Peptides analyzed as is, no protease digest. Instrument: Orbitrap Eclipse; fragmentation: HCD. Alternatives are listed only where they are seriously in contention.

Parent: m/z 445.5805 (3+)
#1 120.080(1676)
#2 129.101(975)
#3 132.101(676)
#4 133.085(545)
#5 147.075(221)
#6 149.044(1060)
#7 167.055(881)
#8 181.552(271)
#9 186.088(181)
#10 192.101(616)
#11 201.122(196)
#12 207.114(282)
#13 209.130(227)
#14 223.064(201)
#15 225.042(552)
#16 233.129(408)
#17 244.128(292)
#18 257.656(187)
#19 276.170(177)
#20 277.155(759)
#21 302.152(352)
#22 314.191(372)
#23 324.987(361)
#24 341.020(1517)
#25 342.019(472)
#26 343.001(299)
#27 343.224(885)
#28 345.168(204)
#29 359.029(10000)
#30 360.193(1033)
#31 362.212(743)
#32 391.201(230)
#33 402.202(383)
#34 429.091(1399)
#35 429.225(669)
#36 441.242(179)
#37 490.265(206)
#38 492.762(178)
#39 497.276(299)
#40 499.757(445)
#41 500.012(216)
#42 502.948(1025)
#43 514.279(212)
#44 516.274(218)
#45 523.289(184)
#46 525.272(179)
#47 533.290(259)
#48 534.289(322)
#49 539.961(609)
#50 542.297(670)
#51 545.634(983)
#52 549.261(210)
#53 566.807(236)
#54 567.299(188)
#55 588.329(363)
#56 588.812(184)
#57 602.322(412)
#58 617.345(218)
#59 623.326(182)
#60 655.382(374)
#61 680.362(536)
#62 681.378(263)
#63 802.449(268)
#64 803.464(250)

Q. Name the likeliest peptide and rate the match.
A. GQKDLLFKDSAI
Chance of being right: 99%

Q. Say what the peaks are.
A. y(1) at 132.101, y(5) at 533.290, y(6) at 680.362, b(2) at 186.088, b(5) at 542.297, b(6) at 655.382, b(7) at 802.449, b(9)²⁺ at 523.289, b(10)²⁺ at 566.807, b(11)²⁺ at 602.322, y(5)-NH3 at 516.274, b(5)-NH3 at 525.272, b(9)-H2O²⁺ at 514.279, imm. F at 120.080

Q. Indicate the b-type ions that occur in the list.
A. b2, b5, b6, b7, b9, b10 and b11.

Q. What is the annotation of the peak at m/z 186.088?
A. m/z 186.088 is b(2): the first 2 residues (GQ), charge 1+.

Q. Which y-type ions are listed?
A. y1, y5 and y6.

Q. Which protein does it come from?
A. Lactotransferrin (LTF, P02788), residues 313 to 324.